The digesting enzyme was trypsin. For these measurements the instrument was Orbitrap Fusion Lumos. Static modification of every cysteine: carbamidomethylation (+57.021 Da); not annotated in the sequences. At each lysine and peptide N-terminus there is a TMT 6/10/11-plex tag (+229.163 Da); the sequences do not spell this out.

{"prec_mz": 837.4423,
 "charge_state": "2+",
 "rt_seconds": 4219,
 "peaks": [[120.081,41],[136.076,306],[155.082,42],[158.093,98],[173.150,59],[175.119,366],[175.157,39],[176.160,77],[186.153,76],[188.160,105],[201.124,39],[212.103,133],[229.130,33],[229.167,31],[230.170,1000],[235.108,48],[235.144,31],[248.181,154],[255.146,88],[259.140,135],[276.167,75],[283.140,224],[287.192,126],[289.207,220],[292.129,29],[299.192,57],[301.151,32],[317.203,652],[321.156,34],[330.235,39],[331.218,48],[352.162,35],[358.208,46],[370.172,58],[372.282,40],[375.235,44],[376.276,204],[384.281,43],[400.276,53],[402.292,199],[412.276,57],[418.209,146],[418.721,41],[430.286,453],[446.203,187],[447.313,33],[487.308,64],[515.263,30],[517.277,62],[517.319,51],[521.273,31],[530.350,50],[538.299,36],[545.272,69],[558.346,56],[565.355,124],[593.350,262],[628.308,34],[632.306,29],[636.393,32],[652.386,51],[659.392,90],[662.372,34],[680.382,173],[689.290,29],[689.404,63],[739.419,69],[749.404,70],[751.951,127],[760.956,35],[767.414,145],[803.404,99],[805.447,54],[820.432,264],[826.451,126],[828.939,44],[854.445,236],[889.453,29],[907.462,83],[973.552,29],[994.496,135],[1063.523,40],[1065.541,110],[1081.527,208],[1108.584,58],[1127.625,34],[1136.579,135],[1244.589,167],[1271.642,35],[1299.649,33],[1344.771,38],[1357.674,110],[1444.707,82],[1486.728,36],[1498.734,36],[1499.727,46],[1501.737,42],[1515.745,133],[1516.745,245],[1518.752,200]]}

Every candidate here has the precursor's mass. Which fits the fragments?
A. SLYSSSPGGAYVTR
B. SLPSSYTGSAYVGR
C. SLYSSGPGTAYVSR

Option: A; peptide: SLYSSSPGGAYVTR.

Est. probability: 99%
Fragment assignments:
m/z 136.08: immonium Y
m/z 155.08: int PG
m/z 158.09: y1-17
m/z 175.12: y1
m/z 201.12: int VT
m/z 212.10: int PGG
m/z 230.17: cleaved tag
m/z 235.11: int AY
m/z 259.14: y2-17
m/z 276.17: y2
m/z 283.14: int PGGA
m/z 289.21: a1
m/z 292.13: int GAY
m/z 317.20: b1
m/z 358.21: y3-17
m/z 375.24: y3
m/z 402.29: a2
m/z 412.28: b2-18
m/z 430.29: b2
m/z 446.20: int PGGAY
m/z 521.27: y4-17
m/z 538.30: y4
m/z 545.27: int PGGAYV
m/z 565.36: a3
m/z 593.35: b3
m/z 652.39: a4
m/z 662.37: b4-18
m/z 680.38: b4
m/z 739.42: a5
m/z 749.40: b5-18
m/z 767.41: b5
m/z 803.40: y8-17
m/z 820.43: y8
m/z 826.45: a6
m/z 854.45: b6
m/z 889.45: y9-18
m/z 907.46: y9
m/z 994.50: y10
m/z 1063.52: y11-18
m/z 1065.54: b9
m/z 1081.53: y11
m/z 1108.58: a10
m/z 1136.58: b10
m/z 1244.59: y12
m/z 1271.64: a11
m/z 1299.65: b11
m/z 1357.67: y13